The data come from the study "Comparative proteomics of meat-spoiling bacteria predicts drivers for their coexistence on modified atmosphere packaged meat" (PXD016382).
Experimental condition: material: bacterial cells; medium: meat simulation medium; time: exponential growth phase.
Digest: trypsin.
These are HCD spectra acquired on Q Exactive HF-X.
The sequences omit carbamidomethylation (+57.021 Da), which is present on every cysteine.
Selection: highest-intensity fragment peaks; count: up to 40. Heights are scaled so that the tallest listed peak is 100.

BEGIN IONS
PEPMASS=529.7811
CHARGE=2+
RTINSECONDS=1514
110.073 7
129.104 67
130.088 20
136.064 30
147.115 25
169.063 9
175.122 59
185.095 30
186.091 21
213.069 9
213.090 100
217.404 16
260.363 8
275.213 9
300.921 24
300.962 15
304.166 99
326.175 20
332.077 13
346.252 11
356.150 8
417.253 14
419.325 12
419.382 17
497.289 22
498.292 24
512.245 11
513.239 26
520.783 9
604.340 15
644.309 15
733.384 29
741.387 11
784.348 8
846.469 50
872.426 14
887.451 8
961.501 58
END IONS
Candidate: PDIEEEAKK
Est. probability: 0.99
Other contenders: none in contention
Modifications: none
Calculated mass: 1057.5292 Da
Precursor error: +17.5 ppm
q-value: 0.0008
Organism: Brochothrix thermosphacta
Stretches of unproven order: none
Annotation: 129.104 = y1-H2O | 130.088 = y1-NH3 | 147.115 = y1 | 185.095 = a2 | 213.090 = b2 | 275.213 = y2 | 326.175 = b3 | 346.252 = y3 | 604.340 = y5 | 733.384 = y6 | 784.348 = b7 | 846.469 = y7 | 961.501 = y8